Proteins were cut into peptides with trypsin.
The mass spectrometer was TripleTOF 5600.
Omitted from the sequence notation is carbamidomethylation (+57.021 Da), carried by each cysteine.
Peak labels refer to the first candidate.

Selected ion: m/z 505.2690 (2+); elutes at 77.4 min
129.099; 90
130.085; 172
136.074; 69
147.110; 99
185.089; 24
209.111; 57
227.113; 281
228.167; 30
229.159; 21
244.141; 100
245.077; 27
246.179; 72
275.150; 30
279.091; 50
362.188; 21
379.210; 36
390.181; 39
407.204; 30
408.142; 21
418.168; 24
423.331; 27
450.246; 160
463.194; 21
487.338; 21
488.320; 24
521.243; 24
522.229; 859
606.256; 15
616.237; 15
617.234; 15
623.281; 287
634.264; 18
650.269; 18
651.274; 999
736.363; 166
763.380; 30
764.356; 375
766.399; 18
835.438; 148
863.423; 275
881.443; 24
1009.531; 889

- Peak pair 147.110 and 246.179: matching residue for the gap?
  A residue mass of 99.068, that of valine (V), matches the observed gap of 99.069.

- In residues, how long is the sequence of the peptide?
  It has 8 residues.

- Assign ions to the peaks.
  y1 147.110 | y2 246.179 | y6 766.399 | b2 244.141 | b3 407.204 | b4 522.229 | b5 651.274 | b6 764.356 | b7 863.423 | y1-NH3 130.085 | y2-NH3 229.159 | b2-NH3 227.113 | b3-NH3 390.181 | a3 379.210 | a5 623.281 | a6 736.363 | p 1009.531 | internal-DE 245.077 | internal-YDE 408.142 | imm(Y) 136.074

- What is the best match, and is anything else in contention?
  - SRYDEIVK [0.99]

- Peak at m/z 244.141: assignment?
  The peak at m/z 244.141 is the ion b2, which here means the first 2 residues (SR), charge 1+.